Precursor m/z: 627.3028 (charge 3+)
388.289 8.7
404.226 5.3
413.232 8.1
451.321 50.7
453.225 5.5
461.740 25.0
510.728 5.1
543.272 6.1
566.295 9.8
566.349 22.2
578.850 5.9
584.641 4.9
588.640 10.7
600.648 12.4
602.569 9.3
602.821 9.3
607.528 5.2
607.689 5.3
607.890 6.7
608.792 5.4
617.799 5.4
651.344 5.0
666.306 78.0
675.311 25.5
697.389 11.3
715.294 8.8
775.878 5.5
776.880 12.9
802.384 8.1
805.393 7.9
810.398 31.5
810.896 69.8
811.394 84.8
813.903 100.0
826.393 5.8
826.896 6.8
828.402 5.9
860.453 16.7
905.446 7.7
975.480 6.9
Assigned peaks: y1 451.32, y2 566.35, y3 697.39, y4 860.45, y5 975.48, y6^2 566.30, b5^2 510.73, b8^2 715.29, b3-98 651.34, b4-98^2 404.23, b5-98^2 461.74, b6-98^2 543.27, b7-98^2 608.79, b8-98^2 666.31
Candidate: (tmtpro)-YNS(ph)RDYMDK(tmtpro) [99%]
Modifications: a TMTpro tag on the N-terminus, phosphorylation on S3 and a TMTpro tag on K9 | Matched intensity: 35% | Organism: Plasmodium falciparum | Order not shown by the fragments: Y1-S3

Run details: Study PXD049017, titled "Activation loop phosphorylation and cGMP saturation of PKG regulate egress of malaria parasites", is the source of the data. Organism: Plasmodium falciparum 3D7. Digestion was done with trypsin. Precursors were fragmented using CID; instrument: Orbitrap Eclipse.